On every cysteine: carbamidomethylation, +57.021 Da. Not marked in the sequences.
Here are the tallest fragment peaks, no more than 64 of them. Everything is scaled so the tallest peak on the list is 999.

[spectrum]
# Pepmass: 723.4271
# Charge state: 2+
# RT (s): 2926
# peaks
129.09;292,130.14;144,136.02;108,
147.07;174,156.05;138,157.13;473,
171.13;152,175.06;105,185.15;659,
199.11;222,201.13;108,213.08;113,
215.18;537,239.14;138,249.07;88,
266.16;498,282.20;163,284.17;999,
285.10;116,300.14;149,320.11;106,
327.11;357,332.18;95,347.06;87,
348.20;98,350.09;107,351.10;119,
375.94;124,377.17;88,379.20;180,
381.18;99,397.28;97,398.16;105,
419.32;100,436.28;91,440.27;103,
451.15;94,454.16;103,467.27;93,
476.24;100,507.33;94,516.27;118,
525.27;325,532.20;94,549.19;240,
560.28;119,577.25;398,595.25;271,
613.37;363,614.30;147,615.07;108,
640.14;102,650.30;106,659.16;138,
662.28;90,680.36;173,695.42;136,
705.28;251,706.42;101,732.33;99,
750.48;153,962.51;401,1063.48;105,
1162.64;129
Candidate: AIVVTPDHPLAGKK
Probability: 99%
Modifications: none | Formula: C66H112N18O18 | Monoisotopic mass: 1444.8402 Da | Share of listed intensity explained: 39% | Protein: HTH-type transcriptional regulator CysB (cysB, P0A9F5)
Marked peaks:
  129.09 y1-H2O
  147.07 y1
  157.13 a2
  185.15 b2
  266.16 b3-H2O
  284.17 b3
  332.18 y3
  375.94 y7++
  516.27 y5
  613.37 y6
  614.30 y6 M+1
  750.48 y7
  962.51 y9
  1063.48 y10
  1162.64 y11

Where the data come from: The analysed material came from Escherichia coli. Sample details: material: cells. The proteins underwent trypsin digestion. Run on Orbitrap Fusion Lumos. Expect fragment mass errors of up to 0.5 m/z.